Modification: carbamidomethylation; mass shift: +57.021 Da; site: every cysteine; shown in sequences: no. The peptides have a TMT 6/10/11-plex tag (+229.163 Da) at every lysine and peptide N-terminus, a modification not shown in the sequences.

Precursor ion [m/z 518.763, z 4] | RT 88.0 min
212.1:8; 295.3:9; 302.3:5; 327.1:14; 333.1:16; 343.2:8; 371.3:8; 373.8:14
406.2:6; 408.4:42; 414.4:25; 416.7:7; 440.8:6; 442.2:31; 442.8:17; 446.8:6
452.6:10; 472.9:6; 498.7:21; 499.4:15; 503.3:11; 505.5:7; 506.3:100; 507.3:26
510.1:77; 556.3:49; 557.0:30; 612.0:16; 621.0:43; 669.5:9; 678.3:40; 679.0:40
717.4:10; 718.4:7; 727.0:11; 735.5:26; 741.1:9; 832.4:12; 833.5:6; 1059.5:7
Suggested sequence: LYPNDEDIHTANERR
Estimated confidence: high, 99%
Formula: C85[13C]4H139N26[15N]O30
Share of listed intensity explained: 63%
Bond coverage: 9 of 14
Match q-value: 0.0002
Source protein: Argininosuccinate lyase (Asl, P20673)
Protein positions: 81-95
Residues the ladder does not order: T10-R15
Interpreted peaks: y7³⁺ 295.3 | b3²⁺ 302.3 | y8³⁺ 333.1 | b1 343.2 | y9³⁺ 371.3 | y6²⁺ 373.8 | y10³⁺ 414.4 | b5²⁺ 416.7 | y7²⁺ 442.2 | y11³⁺ 452.6 | y8²⁺ 498.7 | b2 506.3 | b2 13C 507.3 | y9²⁺ 556.3 | y10-H2O²⁺ 612.0 | y10²⁺ 621.0 | y11-H2O²⁺ 669.5 | y11²⁺ 678.3 | b4 717.4 | y12²⁺ 735.5 | b11-H2O²⁺ 741.1 | b5 832.4 | b5 13C 833.5 | b7-NH3 1059.5

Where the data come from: Sample origin: Rattus norvegicus. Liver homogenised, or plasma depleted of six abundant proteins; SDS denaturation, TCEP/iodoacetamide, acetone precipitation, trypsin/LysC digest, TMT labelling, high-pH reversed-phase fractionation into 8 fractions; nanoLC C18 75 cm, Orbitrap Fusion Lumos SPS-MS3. Sample conditions: strain: Han Wistar (RjHan:WI); time: 12 weeks on diet; diet: CDAA and CSAA animals mixed in one TMT plex. Digestion was done with trypsin. Fragment spectra were generated by CID and measured on Orbitrap Fusion Lumos. Fragments were measured at unit resolution, so match them within 0.5 m/z.